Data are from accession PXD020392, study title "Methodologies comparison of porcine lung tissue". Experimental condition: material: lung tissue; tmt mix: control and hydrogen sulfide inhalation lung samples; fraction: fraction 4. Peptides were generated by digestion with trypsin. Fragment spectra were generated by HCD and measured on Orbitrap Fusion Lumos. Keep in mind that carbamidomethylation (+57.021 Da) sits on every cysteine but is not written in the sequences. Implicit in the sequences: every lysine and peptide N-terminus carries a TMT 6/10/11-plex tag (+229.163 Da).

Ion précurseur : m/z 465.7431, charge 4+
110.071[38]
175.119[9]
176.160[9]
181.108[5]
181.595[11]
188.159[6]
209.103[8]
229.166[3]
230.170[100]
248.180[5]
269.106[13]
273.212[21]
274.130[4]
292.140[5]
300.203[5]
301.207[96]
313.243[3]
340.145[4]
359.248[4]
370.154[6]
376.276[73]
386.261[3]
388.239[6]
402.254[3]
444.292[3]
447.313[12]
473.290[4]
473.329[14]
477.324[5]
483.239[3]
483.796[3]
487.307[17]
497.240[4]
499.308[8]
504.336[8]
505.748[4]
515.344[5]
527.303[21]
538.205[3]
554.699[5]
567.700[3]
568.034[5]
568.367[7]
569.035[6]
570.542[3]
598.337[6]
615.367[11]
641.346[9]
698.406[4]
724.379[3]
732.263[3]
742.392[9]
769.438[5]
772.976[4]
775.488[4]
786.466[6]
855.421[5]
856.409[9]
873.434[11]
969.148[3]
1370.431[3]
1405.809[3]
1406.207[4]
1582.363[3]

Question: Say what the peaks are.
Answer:
- y_1 +K, 376.276
- y_2 +Q, 504.336
- b_1 +A, 301.207
- b_3 +PE, 527.303
- b_4 +N, 641.346
- b_5 +T, 742.392
- b_6 +M, 873.434
- b_7(2+) +H, 505.748
- y_1-NH3, 359.248
- y_2-NH3, 487.307
- y_3-NH3, 615.367
- y_5-CH4SO, 786.466
- b_5-H2O, 724.379
- b_6-H2O, 855.421
- b_6-NH3, 856.409
- b_7-NH3(2+), 497.240
- a_1, 273.212
- a_3, 499.308
- internal-HA-CO, 181.108
- internal-HA, 209.103
- internal-MH, 269.106
- internal-MHA, 340.145
- internal-TMH, 370.154
- imm. H, 110.071
- whole tag, 230.170

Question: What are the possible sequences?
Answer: APENTMHAM[Oxidation]QQK
Confidence: near certain

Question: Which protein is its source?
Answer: Alpha-actinin-1 (A0A8D0Z9E8), residues 331 to 342; number of other genes with the same peptide: 23.

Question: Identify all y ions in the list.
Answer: y1 and y2.

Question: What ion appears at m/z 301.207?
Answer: The ion at m/z 301.207 is b_1, corresponding to the first residue (A), charge 1+.